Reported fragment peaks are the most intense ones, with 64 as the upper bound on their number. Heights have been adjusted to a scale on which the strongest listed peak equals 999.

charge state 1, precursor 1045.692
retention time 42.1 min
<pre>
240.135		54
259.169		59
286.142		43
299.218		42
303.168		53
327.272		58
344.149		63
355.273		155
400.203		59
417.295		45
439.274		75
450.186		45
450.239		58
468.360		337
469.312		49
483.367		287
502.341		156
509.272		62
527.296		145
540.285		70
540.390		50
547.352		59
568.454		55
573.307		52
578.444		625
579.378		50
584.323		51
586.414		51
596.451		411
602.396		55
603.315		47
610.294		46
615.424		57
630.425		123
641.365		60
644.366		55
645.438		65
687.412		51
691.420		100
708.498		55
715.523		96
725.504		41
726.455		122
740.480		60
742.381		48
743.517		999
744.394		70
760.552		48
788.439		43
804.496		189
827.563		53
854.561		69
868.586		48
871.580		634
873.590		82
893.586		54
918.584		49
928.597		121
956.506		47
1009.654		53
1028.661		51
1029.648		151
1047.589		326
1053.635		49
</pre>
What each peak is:
ion	m/z
y3 +QGV	303.17
y4 +F	450.24
y6 +KL	691.42
y7 +L	804.50
b3 +KLL	355.27
b4 +K	483.37
b5 +L	596.45
b6 +F	743.52
b7 +Q	871.58
b8 +G	928.60
b5-H2O	578.44
b6-H2O	725.50
b7-NH3	854.56
a3	327.27
a5	568.45
a6	715.52
prec-NH3	1028.66
internal LLKL	468.36
internal LKLF	502.34
First choice: KLLKLFQGV
Confidence in the match: 0.99
Modified residues: none
Chemical formula: C51H88N12O11
Calculated mass: 1044.6696 Da
Bond coverage: 7 of 8
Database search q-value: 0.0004
Source protein: GRB10-interacting GYF protein 2 (GIGYF2, Q6Y7W6)
Location: 1120-1128
Protein's organism: Homo sapiens
Order not fixed by the main ion series: K1-L2

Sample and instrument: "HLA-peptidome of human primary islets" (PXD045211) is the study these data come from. Organism(s): Homo sapiens. Sample conditions: material: pancreatic islets; clinical group: non-diabetic donor; treatment: none (untreated); extract: HLA class I-bound peptides (W6/32 immunoprecipitation). No protease digestion was performed before the peptides were measured. Instrument of acquisition: timsTOF SCP.